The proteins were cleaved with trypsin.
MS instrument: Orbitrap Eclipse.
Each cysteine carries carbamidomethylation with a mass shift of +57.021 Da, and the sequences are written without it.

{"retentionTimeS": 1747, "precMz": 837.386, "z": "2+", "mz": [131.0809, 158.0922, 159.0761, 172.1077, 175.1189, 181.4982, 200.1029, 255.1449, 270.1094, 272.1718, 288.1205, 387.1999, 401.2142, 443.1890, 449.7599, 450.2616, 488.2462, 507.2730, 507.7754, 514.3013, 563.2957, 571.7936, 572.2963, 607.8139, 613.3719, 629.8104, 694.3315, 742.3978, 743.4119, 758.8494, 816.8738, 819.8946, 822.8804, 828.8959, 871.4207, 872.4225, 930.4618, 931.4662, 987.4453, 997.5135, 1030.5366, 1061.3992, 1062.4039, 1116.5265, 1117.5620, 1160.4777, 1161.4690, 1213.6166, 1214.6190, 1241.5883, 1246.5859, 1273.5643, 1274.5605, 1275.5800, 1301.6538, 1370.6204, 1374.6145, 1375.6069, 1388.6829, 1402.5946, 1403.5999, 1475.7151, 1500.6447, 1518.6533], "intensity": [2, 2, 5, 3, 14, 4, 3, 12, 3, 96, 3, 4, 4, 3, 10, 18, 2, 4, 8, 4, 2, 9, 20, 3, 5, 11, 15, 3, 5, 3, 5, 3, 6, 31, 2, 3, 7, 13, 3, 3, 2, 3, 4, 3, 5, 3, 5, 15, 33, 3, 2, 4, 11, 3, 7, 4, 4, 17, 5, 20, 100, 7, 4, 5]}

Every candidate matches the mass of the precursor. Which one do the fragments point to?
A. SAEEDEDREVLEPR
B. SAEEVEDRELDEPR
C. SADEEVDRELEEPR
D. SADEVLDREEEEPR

A = SAEEDEDREVLEPR. The b and y ions that match come to 14 for A, 7 for B, 7 for C and 6 for D.

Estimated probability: 0.99
Interpreted peaks: 131.0809 [a2], 158.0922 [y1-NH3], 159.0761 [b2], 175.1189 [y1], 255.1449 [y2-NH3], 270.1094 [b3-H2O], 272.1718 [y2], 288.1205 [b3], 401.2142 [y3], 449.7599 [y7 2+], 507.2730 [y8 2+], 514.3013 [y4], 571.7936 [y9 2+], 613.3719 [y5], 1061.3992 [b9], 1160.4777 [b10], 1273.5643 [b11], 1402.5946 [b12]